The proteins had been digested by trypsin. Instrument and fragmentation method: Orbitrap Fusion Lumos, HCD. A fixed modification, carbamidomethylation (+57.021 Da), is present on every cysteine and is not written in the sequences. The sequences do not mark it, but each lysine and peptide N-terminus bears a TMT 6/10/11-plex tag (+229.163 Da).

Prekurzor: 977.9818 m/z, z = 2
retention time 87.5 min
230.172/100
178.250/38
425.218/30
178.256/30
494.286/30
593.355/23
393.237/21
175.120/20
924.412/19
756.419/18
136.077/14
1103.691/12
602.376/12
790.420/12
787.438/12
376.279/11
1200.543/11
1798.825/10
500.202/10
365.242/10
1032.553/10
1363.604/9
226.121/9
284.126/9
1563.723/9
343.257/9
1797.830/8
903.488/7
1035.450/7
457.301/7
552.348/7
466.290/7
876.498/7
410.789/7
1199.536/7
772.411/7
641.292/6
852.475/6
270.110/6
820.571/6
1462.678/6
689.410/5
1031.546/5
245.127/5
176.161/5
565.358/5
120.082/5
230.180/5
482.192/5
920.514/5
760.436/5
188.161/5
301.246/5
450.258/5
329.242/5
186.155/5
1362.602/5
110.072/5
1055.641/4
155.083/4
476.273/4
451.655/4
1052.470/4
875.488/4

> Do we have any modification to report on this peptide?
No reportable modification.

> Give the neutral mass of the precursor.
1953.949 Da, the result of (m/z minus 1.00728) times 2.

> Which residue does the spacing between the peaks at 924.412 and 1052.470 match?
Delta = 128.058; match: glutamine (Q) (residue mass 128.059).

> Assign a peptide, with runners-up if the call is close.
YTVYFQPGETDYSR, very high, 99%

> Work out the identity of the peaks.
- 120.082: F immonium
- 136.077: Y immonium
- 175.120: y1
- 230.172: tag ion
- 245.127: y2-NH3
- 284.126: int PGE
- 365.242: a1
- 393.237: b1
- 425.218: y3
- 466.290: a2
- 476.273: b2-H2O
- 494.286: b2
- 500.202: int PGETD
- 565.358: a3
- 593.355: b3
- 641.292: y5
- 756.419: b4
- 875.488: a5
- 903.488: b5
- 924.412: y8
- 1031.546: b6
- 1035.450: y9-NH3
- 1052.470: y9
- 1199.536: y10
- 1362.602: y11

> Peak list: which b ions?
b1, b2, b3, b4, b5 and b6.

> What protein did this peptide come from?
CRISPR-associated endoribonuclease (Dhaf_3942, B8FSG8), residues 150 to 163.

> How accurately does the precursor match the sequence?
Calculated m/z: 977.9729; error: +9.2 ppm.